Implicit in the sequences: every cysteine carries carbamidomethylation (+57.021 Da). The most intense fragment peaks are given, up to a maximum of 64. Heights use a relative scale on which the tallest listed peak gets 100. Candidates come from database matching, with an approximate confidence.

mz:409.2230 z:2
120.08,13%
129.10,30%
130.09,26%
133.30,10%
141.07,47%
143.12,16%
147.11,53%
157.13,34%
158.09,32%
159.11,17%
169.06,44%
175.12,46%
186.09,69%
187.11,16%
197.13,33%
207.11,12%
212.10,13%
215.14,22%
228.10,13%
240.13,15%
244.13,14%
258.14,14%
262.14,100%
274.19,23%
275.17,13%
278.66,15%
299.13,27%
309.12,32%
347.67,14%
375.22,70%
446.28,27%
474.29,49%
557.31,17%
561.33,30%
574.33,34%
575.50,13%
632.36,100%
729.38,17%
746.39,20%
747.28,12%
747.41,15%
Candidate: ANASVLDK (99%)
Mods: none | Molecular formula: C34H60N10O13 | Precursor mass error: -3.3 ppm | Bond coverage: 7 of 7 | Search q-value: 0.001 | Precursor neutral mass: 816.431 Da | Order not fixed by the main ion series: none
Ion assignments: y1-H2O at 129.10, y1-NH3 at 130.09, y1 at 147.11, a2 at 158.09, internal SV-CO at 159.11, b2-NH3 at 169.06, b2 at 186.09, internal SV at 187.11, internal ASV-H2O at 240.13, y2-H2O at 244.13, internal ASV at 258.14, y2 at 262.14, y3 at 375.22, y4 at 474.29, y5 at 561.33, y6 at 632.36, y7-NH3 at 729.38, y7 at 746.39

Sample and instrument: Digestion enzyme: trypsin. Which instrument and fragmentation? Q Exactive HF and HCD.